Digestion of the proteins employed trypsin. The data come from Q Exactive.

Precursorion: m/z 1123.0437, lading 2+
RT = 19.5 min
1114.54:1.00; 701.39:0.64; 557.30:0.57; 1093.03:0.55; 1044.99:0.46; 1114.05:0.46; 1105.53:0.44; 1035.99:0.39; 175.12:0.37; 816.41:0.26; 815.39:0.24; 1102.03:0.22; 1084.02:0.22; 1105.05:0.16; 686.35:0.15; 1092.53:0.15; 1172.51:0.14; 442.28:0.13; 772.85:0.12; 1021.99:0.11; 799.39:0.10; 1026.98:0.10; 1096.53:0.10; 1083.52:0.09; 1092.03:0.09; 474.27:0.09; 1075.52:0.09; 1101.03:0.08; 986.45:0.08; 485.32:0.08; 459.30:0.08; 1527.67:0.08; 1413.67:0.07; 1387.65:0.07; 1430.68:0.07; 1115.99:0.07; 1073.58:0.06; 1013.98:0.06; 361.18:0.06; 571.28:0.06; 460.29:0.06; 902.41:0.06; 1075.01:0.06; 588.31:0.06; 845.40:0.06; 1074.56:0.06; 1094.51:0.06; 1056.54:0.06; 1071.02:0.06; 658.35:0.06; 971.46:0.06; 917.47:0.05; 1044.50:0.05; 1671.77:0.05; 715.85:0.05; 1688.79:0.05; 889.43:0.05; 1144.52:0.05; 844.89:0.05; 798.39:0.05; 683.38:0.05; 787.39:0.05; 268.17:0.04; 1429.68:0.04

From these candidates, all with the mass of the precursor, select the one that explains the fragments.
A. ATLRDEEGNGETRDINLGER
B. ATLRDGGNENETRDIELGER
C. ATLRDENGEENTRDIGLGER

Answer: A
Count the b and y ions that match: 22 for A, 10 for B and 12 for C.

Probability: 0.99
Peak labels:
1114.54: precursor-NH3 2+
701.39: y6
557.30: b5
1114.05: precursor-H2O 2+
1035.99: b19 2+
175.12: y1
816.41: y7
815.39: b7
686.35: b6
1172.51: b11
442.28: b4
772.85: b14 2+
799.39: y7-NH3
1026.98: b19-H2O 2+
474.27: y4
986.45: b9
1527.67: b14-NH3
1413.67: y13-NH3
1430.68: y13
1073.58: y9
361.18: y3
571.28: y5-NH3
902.41: y16 2+
588.31: y5
845.40: y15 2+ M+1
1056.54: y9-NH3
658.35: a6
971.46: b18 2+
1671.77: y15-NH3
715.85: y13 2+
1688.79: y15
1144.52: a11
844.89: y15 2+
683.38: y6-H2O
787.39: a7
268.17: b3-H2O
1429.68: b13